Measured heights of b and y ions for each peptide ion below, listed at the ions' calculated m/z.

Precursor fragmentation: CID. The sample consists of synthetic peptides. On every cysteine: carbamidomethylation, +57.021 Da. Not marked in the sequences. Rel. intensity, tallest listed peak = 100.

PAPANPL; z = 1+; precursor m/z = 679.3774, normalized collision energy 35
229.155 | 5.0 y2;
266.150 | 2.0 b3;
337.187 | 7.0 b4;
343.198 | 8.0 y3;
451.230 | 54.0 b5;
511.287 | 100.0 y5;
548.283 | 3.0 b6;
582.325 | 3.0 y6

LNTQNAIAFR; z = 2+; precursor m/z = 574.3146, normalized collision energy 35
175.119 | 5.9 y1;
228.134 | 23.5 b2;
322.187 | 35.3 y2;
329.182 | 11.8 b3;
393.224 | 100.0 y3;
460.751 | 41.2 y8++;
506.309 | 52.9 y4;
517.773 | 17.7 y9++;
642.321 | 11.8 b6;
691.389 | 52.9 y6;
755.405 | 17.7 b7;
819.447 | 29.4 y7;
826.442 | 11.8 b8;
920.495 | 100.0 y8;
973.510 | 11.8 b9

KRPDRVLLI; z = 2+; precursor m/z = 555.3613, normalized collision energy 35
245.186 | 5.0 y2;
285.203 | 26.0 b2;
327.196 | 10.0 b5++;
376.730 | 5.0 b6++;
382.256 | 1.0 b3;
433.272 | 31.0 b7++;
489.814 | 37.0 b8++;
491.314 | 36.0 y8++;
497.283 | 39.0 b4;
613.440 | 52.0 y5;
653.384 | 2.0 b5;
728.466 | 2.0 y6;
825.519 | 100.0 y7

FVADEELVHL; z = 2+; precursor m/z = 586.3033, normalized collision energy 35
247.144 | 29.0 b2;
269.161 | 10.0 y2;
318.181 | 7.0 b3;
368.229 | 5.0 y3;
427.716 | 2.0 y7++;
433.208 | 6.0 b4;
463.235 | 6.0 y8++;
481.313 | 8.0 y4;
512.769 | 4.0 y9++;
520.756 | 50.0 b9++;
562.251 | 4.0 b5;
610.356 | 7.0 y5;
691.293 | 5.0 b6;
739.398 | 7.0 y6;
804.377 | 3.0 b7;
854.425 | 23.0 y7;
903.446 | 7.0 b8;
925.463 | 100.0 y8;
1040.505 | 3.0 b9

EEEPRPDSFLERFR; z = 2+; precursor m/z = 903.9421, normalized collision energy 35
322.187 | 4.8 y2;
478.288 | 14.3 y3;
641.289 | 9.5 b5;
710.378 | 95.2 y11++;
743.352 | 4.8 b12++;
774.900 | 47.6 y12++;
816.886 | 81.0 b13++;
839.421 | 52.4 y13++;
853.369 | 100.0 b7;
954.516 | 90.5 y7;
1166.595 | 4.8 y9;
1329.596 | 14.3 b11

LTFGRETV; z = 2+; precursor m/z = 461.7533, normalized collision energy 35
215.139 | 36.0 b2;
219.134 | 2.0 y2;
354.687 | 41.0 y6++;
403.214 | 13.0 b7++;
405.211 | 7.0 y7++;
419.229 | 1.0 b4;
504.278 | 1.0 y4;
561.299 | 18.0 y5;
575.330 | 1.0 b5;
704.373 | 3.0 b6;
708.367 | 100.0 y6;
805.420 | 7.0 b7;
809.415 | 7.0 y7